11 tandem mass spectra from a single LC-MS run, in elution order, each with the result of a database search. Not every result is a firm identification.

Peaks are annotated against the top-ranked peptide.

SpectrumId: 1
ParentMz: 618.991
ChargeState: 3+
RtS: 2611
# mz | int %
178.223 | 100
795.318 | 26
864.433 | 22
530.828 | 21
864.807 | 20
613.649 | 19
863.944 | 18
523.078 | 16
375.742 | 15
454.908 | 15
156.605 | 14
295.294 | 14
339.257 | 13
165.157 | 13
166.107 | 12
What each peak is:
y8^2 530.83
b7 795.32
y14^2 863.94
Peptide: KDEGSYDLGKK[+114.0429]PIYK [outside chance, 20%]; else KDEGSYDLGK[+114.0429]KPIYK [outside chance, 20%]; else KDEGSYDLGKKPIYK[+114.0429] [outside chance, 15%]; else something unlisted [uncertain, 45%]

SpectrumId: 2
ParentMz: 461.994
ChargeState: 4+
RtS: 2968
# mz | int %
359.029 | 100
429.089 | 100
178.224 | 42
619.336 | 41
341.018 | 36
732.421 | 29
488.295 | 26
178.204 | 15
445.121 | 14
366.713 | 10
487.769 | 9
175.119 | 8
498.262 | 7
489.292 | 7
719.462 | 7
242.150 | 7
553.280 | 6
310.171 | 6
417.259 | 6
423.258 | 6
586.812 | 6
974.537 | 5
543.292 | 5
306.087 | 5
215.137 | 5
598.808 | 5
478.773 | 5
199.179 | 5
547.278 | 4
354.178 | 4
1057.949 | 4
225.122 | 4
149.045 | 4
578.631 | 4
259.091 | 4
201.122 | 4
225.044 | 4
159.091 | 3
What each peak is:
y1 175.12
b2-NH3 225.12
b2 242.15
y5^2 310.17
y6^2 366.71
y3 417.26
y7^2 423.26
y8-H2O^2 478.77
y4 488.30
y9-H2O^2 543.29
y5 619.34
y6 732.42
y8 974.54
Peptide: IQK[+114.0429]EEEEILMANKR [secure, 99%]
Matched intensity: 28% | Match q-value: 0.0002 | Protein's organism: Homo sapiens

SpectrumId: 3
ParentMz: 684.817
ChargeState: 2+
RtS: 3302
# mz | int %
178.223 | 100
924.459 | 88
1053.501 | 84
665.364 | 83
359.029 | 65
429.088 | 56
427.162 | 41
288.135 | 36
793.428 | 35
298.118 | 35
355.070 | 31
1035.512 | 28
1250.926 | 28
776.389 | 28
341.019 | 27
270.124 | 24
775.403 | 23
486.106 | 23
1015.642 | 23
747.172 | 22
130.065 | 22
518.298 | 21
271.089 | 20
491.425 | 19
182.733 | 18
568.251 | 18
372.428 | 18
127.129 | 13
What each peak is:
a2 288.14
b2-H2O 298.12
b3-H2O 427.16
y3 518.30
y4 665.36
y5-H2O 775.40
y5-NH3 776.39
y5 793.43
y6 924.46
y7-H2O 1035.51
y7 1053.50
Peptide: EWEMQFK[+114.0429]EK [uncertain, 55%]; else EWEMQFKEK[+114.0429] [uncertain, 45%]
Protein's organism: Homo sapiens

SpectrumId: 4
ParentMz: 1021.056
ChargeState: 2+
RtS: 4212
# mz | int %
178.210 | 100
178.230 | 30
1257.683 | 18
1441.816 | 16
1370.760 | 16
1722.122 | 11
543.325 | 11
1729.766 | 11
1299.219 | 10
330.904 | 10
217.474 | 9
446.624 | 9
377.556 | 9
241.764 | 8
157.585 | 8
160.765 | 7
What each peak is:
y5 543.33
y12 1257.68
y13 1370.76
y14 1441.82
Peptide: TNAAK[+114.0429]ALGTTNIDLPASLR [uncertain, 60%]; else something unlisted [uncertain, 40%]

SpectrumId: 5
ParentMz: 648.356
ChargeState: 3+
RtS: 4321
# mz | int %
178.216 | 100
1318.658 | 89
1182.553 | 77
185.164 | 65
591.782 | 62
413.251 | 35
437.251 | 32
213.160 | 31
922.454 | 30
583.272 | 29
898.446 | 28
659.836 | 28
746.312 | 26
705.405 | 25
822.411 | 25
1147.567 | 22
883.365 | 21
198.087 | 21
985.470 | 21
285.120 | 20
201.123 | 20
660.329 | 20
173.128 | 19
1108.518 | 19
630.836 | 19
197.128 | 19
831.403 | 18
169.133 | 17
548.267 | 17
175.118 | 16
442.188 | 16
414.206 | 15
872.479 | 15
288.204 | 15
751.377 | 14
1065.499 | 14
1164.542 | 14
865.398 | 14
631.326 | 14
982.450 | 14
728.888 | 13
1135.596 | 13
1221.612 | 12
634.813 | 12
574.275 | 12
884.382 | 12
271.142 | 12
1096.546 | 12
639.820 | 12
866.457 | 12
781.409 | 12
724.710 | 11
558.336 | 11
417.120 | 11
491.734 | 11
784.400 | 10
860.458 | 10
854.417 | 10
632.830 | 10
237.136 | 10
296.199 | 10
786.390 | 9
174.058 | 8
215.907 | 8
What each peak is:
y1 175.12
a2 185.16
b2 213.16
internal LGK[+114.0429] 413.25
y5 558.34
y12^2 659.84
y6 705.41
y8 922.45
y10 1108.52
y11 1221.61
y12 1318.66
Peptide: LVLGK[+114.0429]PLGEGC[+57.0215]FGQVVR [secure, 99%]
Matched intensity: 26% | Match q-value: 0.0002 | Protein's organism: Homo sapiens

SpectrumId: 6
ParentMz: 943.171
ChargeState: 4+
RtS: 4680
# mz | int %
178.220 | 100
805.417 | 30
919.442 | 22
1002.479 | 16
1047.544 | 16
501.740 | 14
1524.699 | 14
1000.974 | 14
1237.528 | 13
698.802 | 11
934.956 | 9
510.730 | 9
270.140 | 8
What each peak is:
b10-H2O^2 501.74
b9 919.44
y17^2 1000.97
b10-H2O 1002.48
y9 1047.54
Peptide: QHPPADSSVTMEDMNEYSNIEEFAEGSK[+114.0429]INASK [uncertain, 55%]; else QHPPADSSVTMEDMNEYSNIEEFAEGSKINASK[+114.0429] [outside chance, 5%]; else something unlisted [uncertain, 40%]

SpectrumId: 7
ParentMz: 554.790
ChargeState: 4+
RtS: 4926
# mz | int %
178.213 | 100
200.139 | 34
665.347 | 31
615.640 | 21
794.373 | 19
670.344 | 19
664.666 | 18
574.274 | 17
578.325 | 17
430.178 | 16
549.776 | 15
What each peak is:
y5 578.33
y6 665.35
Peptide: LTGLHK[+114.0429]MWEVLESTTQTK [uncertain, 60%]; else something unlisted [uncertain, 40%]

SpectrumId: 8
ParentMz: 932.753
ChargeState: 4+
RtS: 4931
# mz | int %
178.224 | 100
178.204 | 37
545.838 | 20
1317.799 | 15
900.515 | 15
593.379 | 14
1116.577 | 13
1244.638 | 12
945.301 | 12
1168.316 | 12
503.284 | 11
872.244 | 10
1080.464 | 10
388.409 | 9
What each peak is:
y4 503.28
b9^2 545.84
b10-H2O^2 593.38
y8 900.52
y10 1116.58
y12 1244.64
b11 1317.80
Peptide: RK[+114.0429]PVLPALTINPTIAEGPSPTSEGASEANLVDLQK [uncertain, 60%]; else something unlisted [uncertain, 40%]

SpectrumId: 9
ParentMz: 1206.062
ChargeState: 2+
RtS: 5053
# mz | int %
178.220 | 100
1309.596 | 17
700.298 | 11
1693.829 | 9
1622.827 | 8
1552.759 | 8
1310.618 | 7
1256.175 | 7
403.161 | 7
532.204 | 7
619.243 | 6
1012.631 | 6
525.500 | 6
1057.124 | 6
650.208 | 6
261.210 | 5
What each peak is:
b3 403.16
b4 532.20
b5 619.24
b6-H2O 700.30
y10 1309.60
y13 1693.83
Peptide: [-17.0265]-QQYESVAAK[+114.0429]NLQEAEEWYK [probable, 90%]
Matched intensity: 26% | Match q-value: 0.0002 | Protein's organism: Homo sapiens

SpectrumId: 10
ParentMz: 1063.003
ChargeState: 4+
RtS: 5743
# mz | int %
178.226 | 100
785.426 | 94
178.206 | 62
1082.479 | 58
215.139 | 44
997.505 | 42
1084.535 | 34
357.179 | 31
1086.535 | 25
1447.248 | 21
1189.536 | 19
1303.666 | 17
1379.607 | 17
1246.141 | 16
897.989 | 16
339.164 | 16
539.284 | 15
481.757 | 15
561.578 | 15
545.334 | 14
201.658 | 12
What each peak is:
a2 215.14
b3-H2O 339.16
b3 357.18
b5-H2O 539.28
y7 785.43
y9 997.51
y18^2 1082.48
y10 1084.54
y20^2 1189.54
Peptide: EINISFIPHESQVYTLDVPDAFYYC[+57.0215]YSPDPGNAK[+114.0429]GK [uncertain, 60%]; else something unlisted [uncertain, 40%]

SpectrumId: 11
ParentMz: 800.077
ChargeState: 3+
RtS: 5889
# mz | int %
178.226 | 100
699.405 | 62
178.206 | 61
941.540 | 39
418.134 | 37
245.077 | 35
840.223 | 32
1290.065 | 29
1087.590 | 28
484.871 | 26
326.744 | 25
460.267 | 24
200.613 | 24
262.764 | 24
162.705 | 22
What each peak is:
b3 418.13
y6 699.41
y7 941.54
Peptide: [+42.0106]-MDELQDVQLTEIK[+114.0429]PLLNDK [uncertain, 60%]; else something unlisted [uncertain, 40%]

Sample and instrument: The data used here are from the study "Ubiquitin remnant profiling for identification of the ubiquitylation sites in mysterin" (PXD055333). Material from Homo sapiens was analysed. Sample details: strain: HEK293T; material: cells; genotype: mysterin wild type overexpression; extract: K-ε-GG ubiquitin remnant peptide enrichment. For digestion, trypsin was used. How were the spectra acquired? On Orbitrap Fusion Lumos, using HCD.